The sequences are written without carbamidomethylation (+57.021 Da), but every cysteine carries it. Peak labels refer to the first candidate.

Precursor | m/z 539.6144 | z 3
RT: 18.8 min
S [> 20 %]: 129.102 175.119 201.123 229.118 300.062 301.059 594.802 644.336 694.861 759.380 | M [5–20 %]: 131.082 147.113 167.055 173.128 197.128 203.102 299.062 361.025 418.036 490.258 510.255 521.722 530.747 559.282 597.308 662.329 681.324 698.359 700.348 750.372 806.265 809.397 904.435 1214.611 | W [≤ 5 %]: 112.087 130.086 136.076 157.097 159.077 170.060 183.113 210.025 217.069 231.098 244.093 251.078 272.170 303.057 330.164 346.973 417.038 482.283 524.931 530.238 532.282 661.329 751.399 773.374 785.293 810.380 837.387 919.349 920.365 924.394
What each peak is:
- y1, 175.12
- y4, 490.26
- y8, 904.44
- y10(2+), 559.28
- y11(2+), 594.80
- y12(2+), 644.34
- y13(2+), 694.86
- y14(2+), 759.38
- b2, 229.12
- b3, 330.16
- y14-H2O(2+), 750.37
- a2, 201.12
- internal ET-CO, 203.10
- internal ET, 231.10
- imm R-NH3, 112.09
Peptide matches:
* VETVAGRPSTETVDR - 0.99
Modified residues: none; Share of listed intensity explained: 50%; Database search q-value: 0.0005; Protein: non-specific serine/threonine protein kinase (FRAAL5506, Q0REH1); Location: 531-545; Observed mass: 1615.821 Da; Stretches of unproven order: G6-R7, P8-E11, T12-D14

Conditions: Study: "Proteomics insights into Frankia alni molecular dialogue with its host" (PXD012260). Source species: Frankia alni ACN14a. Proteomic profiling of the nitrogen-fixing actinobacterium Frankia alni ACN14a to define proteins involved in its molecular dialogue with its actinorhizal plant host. Sample conditions: strain: ACN14a. The protease here was trypsin. The instrument used was Q Exactive.